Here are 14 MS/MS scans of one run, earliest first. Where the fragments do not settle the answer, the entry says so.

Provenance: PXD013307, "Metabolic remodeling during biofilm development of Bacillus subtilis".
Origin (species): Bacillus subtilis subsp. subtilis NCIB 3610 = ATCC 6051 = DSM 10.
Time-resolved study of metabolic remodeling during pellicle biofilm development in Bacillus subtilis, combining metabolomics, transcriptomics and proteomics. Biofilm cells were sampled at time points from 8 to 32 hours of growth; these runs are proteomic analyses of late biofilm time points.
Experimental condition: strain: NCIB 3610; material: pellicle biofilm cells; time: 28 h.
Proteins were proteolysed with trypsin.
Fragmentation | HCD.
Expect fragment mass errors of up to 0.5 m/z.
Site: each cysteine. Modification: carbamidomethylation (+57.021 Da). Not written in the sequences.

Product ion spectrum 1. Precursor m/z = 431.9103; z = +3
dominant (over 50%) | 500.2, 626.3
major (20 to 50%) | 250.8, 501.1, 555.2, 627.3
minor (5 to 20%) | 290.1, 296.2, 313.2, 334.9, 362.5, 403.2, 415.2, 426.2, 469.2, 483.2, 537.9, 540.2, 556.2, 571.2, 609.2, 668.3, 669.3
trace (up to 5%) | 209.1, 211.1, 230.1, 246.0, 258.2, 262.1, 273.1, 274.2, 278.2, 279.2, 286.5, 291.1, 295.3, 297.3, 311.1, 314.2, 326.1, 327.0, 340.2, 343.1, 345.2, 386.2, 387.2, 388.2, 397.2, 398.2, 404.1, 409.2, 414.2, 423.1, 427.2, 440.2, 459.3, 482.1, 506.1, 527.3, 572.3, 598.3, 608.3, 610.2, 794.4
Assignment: NK[+70.0419]LEAPAPIDR (very likely, 90%)
Formula: C57H96N16O18
Annotation:
m/z 250.8: y4^2+
m/z 290.1: y2
m/z 296.2: b2-NH3
m/z 313.2: b2
m/z 334.9: y6^2+
m/z 362.5: b6^2+
m/z 403.2: y3
m/z 404.1: y3 iso1
m/z 426.2: b3
m/z 427.2: b3 iso1
m/z 500.2: y4
m/z 501.1: y4 iso1
m/z 555.2: b4
m/z 556.2: b4 iso1
m/z 571.2: y5
m/z 572.3: y5 iso1
m/z 626.3: b5
m/z 627.3: b5 iso1
m/z 668.3: y6
m/z 669.3: y6 iso1
m/z 794.4: b7

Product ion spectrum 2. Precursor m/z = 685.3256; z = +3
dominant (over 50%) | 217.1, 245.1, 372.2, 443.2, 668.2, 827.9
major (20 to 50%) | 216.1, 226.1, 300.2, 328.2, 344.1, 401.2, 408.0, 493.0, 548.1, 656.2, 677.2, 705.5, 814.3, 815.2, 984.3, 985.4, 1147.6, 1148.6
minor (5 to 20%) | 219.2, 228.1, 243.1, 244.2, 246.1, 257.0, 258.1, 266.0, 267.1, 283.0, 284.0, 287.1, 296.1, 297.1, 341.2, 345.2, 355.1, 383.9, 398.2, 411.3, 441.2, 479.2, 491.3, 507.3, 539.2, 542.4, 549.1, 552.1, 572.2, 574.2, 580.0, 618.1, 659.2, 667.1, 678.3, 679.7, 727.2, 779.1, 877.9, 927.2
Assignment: NANTPFVYYGIHEGSQEK (near certain, 99%)
Formula: C92H132N24O30
Annotation:
m/z 258.1: y2-H2O
m/z 283.0: b3-NH3
m/z 300.2: b3
m/z 401.2: b4
m/z 491.3: y4
m/z 493.0: y9^2+
m/z 548.1: y5
m/z 552.1: y14^3+
m/z 574.2: y10^2+
m/z 656.2: y11^2+
m/z 659.2: y6-H2O
m/z 677.2: y6
m/z 678.3: y6 iso1
m/z 705.5: y12^2+
m/z 727.2: b7-NH3
m/z 779.1: y13^2+
m/z 814.3: y7
m/z 815.2: y7 iso1
m/z 827.9: y14^2+
m/z 877.9: y15^2+
m/z 984.3: y9
m/z 1147.6: y10
m/z 1148.6: y10 iso1

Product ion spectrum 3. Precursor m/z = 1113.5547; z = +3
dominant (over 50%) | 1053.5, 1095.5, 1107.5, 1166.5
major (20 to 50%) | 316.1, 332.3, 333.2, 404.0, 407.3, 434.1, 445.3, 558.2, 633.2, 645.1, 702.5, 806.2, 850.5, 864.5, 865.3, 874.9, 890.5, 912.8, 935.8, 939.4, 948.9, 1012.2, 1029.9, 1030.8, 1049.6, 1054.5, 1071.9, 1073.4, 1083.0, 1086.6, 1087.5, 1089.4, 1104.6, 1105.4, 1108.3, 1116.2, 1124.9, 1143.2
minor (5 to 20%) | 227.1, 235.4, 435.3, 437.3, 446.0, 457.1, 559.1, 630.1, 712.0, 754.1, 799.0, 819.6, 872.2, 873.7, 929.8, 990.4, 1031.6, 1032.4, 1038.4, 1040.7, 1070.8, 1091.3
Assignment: RYSPENQDVSVSLDHPAYIIYTSGSTGRPK selected as M+1 (near certain, 99%)
Formula: C146H225N41O49
Annotation:
m/z 227.1: y2-NH3
m/z 407.3: b3
m/z 446.0: y9^2+
m/z 457.1: y4
m/z 558.2: y5
m/z 633.2: b5
m/z 702.5: y7
m/z 806.2: y15^2+
m/z 850.5: b22^3+
m/z 864.5: b15^2+
m/z 874.9: y16^2+
m/z 890.5: y9
m/z 948.9: b17^2+
m/z 990.4: b8
m/z 1029.9: b18^2+
m/z 1032.4: y19^2+ or b28^3+
m/z 1053.5: y10
m/z 1054.5: y10 iso1
m/z 1086.6: b19^2+
m/z 1089.4: b9
m/z 1107.5: precursor-H2O^3+
m/z 1124.9: y21^2+
m/z 1143.2: b20^2+
m/z 1166.5: y11

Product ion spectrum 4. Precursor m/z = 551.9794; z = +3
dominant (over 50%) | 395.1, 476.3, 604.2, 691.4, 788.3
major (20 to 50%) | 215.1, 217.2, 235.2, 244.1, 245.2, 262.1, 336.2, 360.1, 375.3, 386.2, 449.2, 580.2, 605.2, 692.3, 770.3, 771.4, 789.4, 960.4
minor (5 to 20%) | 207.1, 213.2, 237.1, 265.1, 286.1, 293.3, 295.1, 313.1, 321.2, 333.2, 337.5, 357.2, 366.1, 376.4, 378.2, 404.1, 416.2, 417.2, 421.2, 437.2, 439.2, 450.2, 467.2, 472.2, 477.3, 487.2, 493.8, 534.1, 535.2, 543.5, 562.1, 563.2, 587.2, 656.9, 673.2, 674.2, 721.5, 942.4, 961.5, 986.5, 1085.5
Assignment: no confident match

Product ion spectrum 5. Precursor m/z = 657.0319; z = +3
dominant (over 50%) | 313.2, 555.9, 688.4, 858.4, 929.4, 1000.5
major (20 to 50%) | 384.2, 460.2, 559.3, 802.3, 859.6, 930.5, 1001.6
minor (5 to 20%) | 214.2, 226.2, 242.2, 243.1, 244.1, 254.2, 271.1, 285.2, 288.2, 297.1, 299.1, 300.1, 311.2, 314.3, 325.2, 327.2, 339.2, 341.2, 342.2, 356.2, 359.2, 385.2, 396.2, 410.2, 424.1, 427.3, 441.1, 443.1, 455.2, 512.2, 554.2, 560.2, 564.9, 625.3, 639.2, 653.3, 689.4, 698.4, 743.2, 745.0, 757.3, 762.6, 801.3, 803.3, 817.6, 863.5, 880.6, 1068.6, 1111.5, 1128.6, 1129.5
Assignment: IEK[+70.0419]IVINMGVGDAVQNAK (long shot, 25%); else anything else (likely, 75%)
Annotation:
m/z 327.2: b5^2+
m/z 384.2: b6^2+
m/z 424.1: b3-NH3
m/z 460.2: y4
m/z 554.2: b4
m/z 559.3: y5
m/z 560.2: y5 iso1
m/z 653.3: b5
m/z 802.3: y8
m/z 803.3: y8 iso1
m/z 863.5: b7-NH3
m/z 880.6: b7
m/z 1068.6: b9

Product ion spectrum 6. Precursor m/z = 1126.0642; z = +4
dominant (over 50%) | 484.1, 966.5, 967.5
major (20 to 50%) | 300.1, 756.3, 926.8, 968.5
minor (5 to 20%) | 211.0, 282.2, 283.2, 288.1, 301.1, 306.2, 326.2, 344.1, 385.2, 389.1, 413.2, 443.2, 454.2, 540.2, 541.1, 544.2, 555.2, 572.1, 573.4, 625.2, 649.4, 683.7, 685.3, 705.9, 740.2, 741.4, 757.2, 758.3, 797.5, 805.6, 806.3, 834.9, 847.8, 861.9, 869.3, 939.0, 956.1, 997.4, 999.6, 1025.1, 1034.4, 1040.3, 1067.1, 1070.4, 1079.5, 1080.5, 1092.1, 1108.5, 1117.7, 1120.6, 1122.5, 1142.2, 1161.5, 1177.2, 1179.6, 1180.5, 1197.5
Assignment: LADLMEEHKTELAQLETLDN[+0.9840]GKPINETTNGDIPLAIEHMR (toss-up, 45%); else LADLMEEHKTELAQLETLDNGKPINETTN[+0.9840]GDIPLAIEHMR (long shot, 35%); else LADLMEEHKTELAQLETLDNGKPINETTNGDIPLAIEHMR selected as M+1 (long shot, 5%); else LADLMEEHKTELAQLETLDNGKPIN[+0.9840]ETTNGDIPLAIEHMR (long shot, 5%)
Annotation under the best match:
m/z 288.1: y2-H2O
m/z 300.1: b3
m/z 306.2: y2
m/z 385.2: a4
m/z 413.2: b4
m/z 443.2: y3
m/z 484.1: y8^2+
m/z 540.2: y9^2+
m/z 544.2: b5
m/z 555.2: y4-NH3
m/z 572.1: y4
m/z 649.4: b11^2+
m/z 685.3: y5
m/z 705.9: b12^2+
m/z 741.4: b13^2+
m/z 756.3: y6
m/z 757.2: y6 iso1
m/z 805.6: b14^2+
m/z 861.9: b15^2+
m/z 869.3: y7
m/z 926.8: b16^2+
m/z 966.5: y8
m/z 967.5: y8 iso1
m/z 1079.5: y9
m/z 1080.5: y9 iso1
m/z 1161.5: y21^2+
m/z 1177.2: b21^2+

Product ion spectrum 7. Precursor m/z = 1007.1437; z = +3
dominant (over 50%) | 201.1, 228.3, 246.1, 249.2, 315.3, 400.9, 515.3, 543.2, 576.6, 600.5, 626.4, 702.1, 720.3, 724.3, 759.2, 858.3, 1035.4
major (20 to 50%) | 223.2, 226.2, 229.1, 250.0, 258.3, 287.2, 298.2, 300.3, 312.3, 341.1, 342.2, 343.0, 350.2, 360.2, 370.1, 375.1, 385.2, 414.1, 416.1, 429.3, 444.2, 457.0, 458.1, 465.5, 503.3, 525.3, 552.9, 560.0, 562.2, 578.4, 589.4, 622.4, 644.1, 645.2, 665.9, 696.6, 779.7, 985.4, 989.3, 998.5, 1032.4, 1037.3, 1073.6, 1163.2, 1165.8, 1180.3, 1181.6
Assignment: NAEHNYEMDANNLVISQAFVDEGPTLK (likely, 75%); else anything else (long shot, 25%)
Annotation:
m/z 287.2: a3
m/z 458.1: y4
m/z 515.3: y5
m/z 552.9: b9^2+
m/z 644.1: y6
m/z 759.2: y7 or b13^2+
m/z 858.3: y8 or b7
m/z 989.3: b8

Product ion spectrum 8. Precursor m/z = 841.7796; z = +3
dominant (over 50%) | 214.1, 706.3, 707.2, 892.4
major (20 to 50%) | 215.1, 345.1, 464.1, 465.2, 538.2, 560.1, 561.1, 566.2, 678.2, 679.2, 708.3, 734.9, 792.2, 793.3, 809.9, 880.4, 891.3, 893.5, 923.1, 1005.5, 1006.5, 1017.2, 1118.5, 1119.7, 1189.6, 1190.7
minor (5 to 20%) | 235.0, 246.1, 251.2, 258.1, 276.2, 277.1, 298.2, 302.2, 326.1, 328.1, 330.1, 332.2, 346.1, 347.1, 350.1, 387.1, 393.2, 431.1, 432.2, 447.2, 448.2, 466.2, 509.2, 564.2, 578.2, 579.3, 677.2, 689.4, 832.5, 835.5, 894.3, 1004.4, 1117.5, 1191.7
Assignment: IEEGHLLIGLSSSGLHSN[+0.9840]GFSLVR (very likely, 90%)
Formula: C111H179N31O36
Annotation:
m/z 387.1: y3
m/z 509.2: y9^2+
m/z 538.2: b10^2+ or a5
m/z 566.2: b5
m/z 678.2: y6
m/z 792.2: b7
m/z 793.3: y7
m/z 809.9: y16^2+
m/z 880.4: y8
m/z 923.1: y18^2+

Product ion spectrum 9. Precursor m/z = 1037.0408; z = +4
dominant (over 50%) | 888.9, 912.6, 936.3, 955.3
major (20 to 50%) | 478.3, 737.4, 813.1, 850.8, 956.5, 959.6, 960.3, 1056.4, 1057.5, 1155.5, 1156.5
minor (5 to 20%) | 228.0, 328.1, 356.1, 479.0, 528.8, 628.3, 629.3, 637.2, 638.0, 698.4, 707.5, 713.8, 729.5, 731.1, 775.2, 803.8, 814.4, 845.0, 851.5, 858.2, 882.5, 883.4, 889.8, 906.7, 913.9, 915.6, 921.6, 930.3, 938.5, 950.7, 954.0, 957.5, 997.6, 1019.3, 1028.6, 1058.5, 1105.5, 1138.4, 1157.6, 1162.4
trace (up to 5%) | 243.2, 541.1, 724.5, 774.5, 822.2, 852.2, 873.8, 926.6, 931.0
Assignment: RRDQVGMTITDAIGQSVAHTAINLNAAAIVTPTESGHTAR selected as M+1 (toss-up, 60%); else RRDQVGMTITDAIGQ[+0.9840]SVAHTAINLNAAAIVTPTESGHTAR (long shot, 15%); else RRDQVGMTITDAIGQSVAHTAIN[+0.9840]LNAAAIVTPTESGHTAR (long shot, 5%); else anything else (long shot, 20%)
Annotation under the best match:
m/z 228.0: y2-H2O
m/z 328.1: b5^2+
m/z 478.3: y9^2+
m/z 528.8: y10^2+
m/z 541.1: y5
m/z 628.3: y6
m/z 629.3: y6 iso1
m/z 637.2: b5-H2O or b11^2+
m/z 729.5: b13^2+
m/z 813.1: b23^3+ or b15-H2O^2+
m/z 858.2: y8
m/z 888.9: b25^3+
m/z 950.7: b18^2+
m/z 955.3: y9
m/z 956.5: y9 iso1
m/z 959.6: b28^3+ or y19-H2O^2+
m/z 1019.3: b19^2+
m/z 1056.4: y10
m/z 1105.5: b21^2+
m/z 1138.4: y11-NH3
m/z 1155.5: y11
m/z 1156.5: y11 iso1

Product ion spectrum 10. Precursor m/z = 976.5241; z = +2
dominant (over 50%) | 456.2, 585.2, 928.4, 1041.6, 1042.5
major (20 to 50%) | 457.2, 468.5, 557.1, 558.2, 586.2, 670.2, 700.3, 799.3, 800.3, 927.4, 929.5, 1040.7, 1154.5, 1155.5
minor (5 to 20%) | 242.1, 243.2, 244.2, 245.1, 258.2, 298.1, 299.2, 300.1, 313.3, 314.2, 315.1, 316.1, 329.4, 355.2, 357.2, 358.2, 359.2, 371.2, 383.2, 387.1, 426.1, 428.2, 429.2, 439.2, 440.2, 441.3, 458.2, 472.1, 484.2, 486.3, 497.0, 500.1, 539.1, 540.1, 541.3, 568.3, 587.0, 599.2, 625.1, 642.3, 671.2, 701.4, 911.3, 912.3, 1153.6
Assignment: ALEDAGIQIIQ[+0.9840]VDEPALR (very likely, 95%)
Formula: C85H142N22O30
Annotation:
m/z 359.2: y3
m/z 429.2: b4
m/z 456.2: y4
m/z 457.2: y4 iso1
m/z 472.1: a5
m/z 500.1: b5
m/z 539.1: b6-H2O
m/z 557.1: b6
m/z 558.2: b6 iso1
m/z 568.3: y5-NH3
m/z 585.2: y5
m/z 586.2: y5 iso1
m/z 642.3: a7 or y11^2+
m/z 670.2: b7
m/z 700.3: y6
m/z 701.4: y6 iso1
m/z 799.3: y7
m/z 800.3: y7 iso1
m/z 911.3: b9
m/z 928.4: y8
m/z 929.5: y8 iso1
m/z 1041.6: y9
m/z 1153.6: b11
m/z 1154.5: y10
m/z 1155.5: y10 iso1

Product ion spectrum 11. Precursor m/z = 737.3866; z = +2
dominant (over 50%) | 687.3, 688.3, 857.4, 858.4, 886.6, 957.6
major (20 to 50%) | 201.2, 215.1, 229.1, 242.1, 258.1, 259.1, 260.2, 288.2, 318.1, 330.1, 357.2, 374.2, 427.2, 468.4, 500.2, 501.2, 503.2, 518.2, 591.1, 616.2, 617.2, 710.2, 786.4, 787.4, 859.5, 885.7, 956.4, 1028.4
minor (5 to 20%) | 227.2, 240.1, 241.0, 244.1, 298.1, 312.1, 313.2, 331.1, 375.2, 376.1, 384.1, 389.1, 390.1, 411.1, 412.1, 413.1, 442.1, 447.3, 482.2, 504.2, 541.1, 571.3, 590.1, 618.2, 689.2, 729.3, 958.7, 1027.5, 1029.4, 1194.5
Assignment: GMEQ[+0.9840]AVAVAIENLK (very likely, 85%); else GMEQAVAVAIEN[+0.9840]LK (long shot, 10%)
Formula: C63H108N16O22S
Annotation under the best match:
m/z 242.1: y2-H2O
m/z 318.1: b3
m/z 374.2: y3
m/z 447.3: b4
m/z 500.2: b5-H2O
m/z 501.2: b5-NH3
m/z 503.2: y4
m/z 518.2: b5
m/z 616.2: y5
m/z 687.3: y6
m/z 688.3: b7
m/z 689.2: b7 iso1
m/z 786.4: y7
m/z 787.4: b8
m/z 857.4: y8
m/z 858.4: b9
m/z 859.5: b9 iso1
m/z 956.4: y9
m/z 1027.5: y10

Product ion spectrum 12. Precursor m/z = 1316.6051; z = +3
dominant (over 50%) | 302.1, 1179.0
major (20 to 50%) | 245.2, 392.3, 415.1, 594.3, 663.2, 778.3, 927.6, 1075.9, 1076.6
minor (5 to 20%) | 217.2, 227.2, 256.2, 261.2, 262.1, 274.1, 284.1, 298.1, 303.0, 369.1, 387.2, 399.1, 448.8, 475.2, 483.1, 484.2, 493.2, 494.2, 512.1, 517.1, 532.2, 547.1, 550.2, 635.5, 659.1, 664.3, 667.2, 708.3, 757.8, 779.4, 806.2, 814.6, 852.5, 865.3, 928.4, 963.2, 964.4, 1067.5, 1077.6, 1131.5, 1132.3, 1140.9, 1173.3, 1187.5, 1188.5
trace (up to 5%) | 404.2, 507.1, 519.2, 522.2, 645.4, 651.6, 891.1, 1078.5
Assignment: N[+0.9840]GEIPFFTGIDSPYEEPEAPELVLDSGQHDREACK (near certain, 98%)
Formula: C172H255N43O62S
Annotation:
m/z 274.1: a3
m/z 284.1: b3-H2O
m/z 302.1: b3
m/z 387.2: a4
m/z 415.1: b4
m/z 484.2: a5
m/z 507.1: y4
m/z 512.1: b5
m/z 522.2: y8^2+
m/z 594.3: y10^2+
m/z 659.1: b6
m/z 663.2: y5
m/z 708.3: y12^2+
m/z 757.8: y13^2+
m/z 778.3: y6
m/z 779.4: y6 iso1
m/z 806.2: b7
m/z 814.6: y14^2+
m/z 927.6: y16^2+
m/z 963.2: y17^2+
m/z 964.4: b9
m/z 1075.9: y19^2+
m/z 1131.5: y20-H2O^2+
m/z 1179.0: y31^3+
m/z 1187.5: y10
m/z 1188.5: y10 iso1

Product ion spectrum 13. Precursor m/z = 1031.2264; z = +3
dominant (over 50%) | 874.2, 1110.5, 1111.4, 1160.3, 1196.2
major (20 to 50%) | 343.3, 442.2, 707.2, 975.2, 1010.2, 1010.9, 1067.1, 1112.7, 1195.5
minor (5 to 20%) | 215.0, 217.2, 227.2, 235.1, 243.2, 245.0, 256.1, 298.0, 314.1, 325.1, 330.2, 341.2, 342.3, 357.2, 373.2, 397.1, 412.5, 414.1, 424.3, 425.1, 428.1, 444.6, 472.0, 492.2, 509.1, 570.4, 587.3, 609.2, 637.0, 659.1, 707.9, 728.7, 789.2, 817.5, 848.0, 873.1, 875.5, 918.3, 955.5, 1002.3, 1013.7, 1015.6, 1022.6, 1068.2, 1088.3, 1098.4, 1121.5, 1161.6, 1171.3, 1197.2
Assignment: no peptide assigned

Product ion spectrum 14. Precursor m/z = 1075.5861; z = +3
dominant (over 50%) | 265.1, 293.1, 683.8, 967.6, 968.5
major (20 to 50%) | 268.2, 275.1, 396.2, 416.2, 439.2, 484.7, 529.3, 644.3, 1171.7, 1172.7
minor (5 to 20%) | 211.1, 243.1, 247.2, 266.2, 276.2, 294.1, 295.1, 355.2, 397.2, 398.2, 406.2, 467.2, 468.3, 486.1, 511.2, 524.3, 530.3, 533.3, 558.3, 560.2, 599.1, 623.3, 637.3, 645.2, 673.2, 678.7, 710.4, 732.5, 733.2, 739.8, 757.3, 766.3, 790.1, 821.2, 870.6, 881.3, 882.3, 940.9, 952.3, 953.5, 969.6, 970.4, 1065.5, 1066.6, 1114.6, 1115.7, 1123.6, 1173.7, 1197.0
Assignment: EYIPAVQAGLEDALENGVLAGFPLIDIK[+70.0419]AK (long shot, 20%); else EYIPAVQAGLEDALENGVLAGFPLIDIKAK[+70.0419] (long shot, 15%); else anything else (likely, 65%)
Annotation under the best match:
m/z 265.1: a2 or y4^2+
m/z 293.1: b2
m/z 398.2: y3-H2O
m/z 406.2: b3
m/z 416.2: y3
m/z 529.3: y4
m/z 530.3: y4 iso1
m/z 644.3: y5
m/z 673.2: b6
m/z 757.3: y6
m/z 870.6: y7
m/z 967.6: y8
m/z 1114.6: y9
m/z 1115.7: y9 iso1
m/z 1171.7: y10